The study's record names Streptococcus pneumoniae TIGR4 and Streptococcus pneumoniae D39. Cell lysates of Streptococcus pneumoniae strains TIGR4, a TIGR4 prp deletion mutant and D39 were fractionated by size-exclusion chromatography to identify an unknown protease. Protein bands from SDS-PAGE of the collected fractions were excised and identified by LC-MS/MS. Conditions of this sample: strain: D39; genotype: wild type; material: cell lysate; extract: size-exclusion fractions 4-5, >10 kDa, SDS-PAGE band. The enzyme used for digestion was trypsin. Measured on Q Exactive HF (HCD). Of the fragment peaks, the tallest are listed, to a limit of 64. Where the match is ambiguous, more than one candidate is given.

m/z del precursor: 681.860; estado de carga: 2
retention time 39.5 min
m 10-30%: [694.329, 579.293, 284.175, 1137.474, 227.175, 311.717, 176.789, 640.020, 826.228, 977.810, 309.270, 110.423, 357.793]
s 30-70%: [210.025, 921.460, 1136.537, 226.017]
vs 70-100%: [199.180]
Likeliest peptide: IISQNLDSHAHK (prob. 90%)
Modified residues: none
Cleavages seen: 5 of 11
Protein: ATP synthase subunit b (atpF, Q04HT5)
Location: 140-151
Neutral mass: 1361.705 Da
Peak annotations:
m/z 199.180: a2
m/z 227.175: b2
m/z 284.175: y2
m/z 579.293: y5
m/z 694.329: y6
m/z 921.460: y8
m/z 1136.537: y10